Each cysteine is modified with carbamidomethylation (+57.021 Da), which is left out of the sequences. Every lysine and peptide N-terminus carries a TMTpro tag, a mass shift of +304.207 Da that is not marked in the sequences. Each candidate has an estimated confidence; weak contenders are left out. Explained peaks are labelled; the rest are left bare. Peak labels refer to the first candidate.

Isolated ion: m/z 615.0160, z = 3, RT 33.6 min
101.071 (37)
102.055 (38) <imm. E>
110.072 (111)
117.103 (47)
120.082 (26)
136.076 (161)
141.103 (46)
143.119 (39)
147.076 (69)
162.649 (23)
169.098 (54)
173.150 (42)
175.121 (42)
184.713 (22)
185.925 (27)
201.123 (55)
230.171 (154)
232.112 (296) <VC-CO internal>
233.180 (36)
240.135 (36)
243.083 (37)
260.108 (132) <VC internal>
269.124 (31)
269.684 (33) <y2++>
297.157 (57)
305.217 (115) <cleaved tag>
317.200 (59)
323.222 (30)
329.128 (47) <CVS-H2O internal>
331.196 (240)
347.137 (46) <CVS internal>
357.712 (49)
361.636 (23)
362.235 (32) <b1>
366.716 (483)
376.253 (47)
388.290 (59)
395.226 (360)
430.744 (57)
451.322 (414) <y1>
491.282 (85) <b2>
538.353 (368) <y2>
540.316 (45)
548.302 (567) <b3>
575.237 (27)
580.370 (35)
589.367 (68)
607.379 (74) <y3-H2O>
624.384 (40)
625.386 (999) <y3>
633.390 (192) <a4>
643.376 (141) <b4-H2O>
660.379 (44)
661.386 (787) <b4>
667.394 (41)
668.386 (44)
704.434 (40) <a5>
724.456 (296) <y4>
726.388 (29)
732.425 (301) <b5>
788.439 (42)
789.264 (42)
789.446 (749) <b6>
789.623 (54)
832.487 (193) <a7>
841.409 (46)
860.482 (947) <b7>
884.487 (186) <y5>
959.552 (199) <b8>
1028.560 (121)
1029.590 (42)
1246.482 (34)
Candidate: GEGIAGAVCVSSK - 0.99
Monoisotopic mass: 1842.0166 Da
Share of listed intensity explained: 69%
Bond coverage: 12 of 12
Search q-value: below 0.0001
Source protein: Non-lysosomal glucosylceramidase (Gba2, Q69ZF3)
Position in protein: 376-388
Species: Mus musculus
Observed mass: 1842.026 Da
Order not fixed by the main ion series: none

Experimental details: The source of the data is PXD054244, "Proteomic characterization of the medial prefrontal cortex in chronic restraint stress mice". Species sampled: Mus musculus. Sample details: material: medial prefrontal cortex. Digested with trypsin. Mass spectrometer: Orbitrap Fusion Lumos.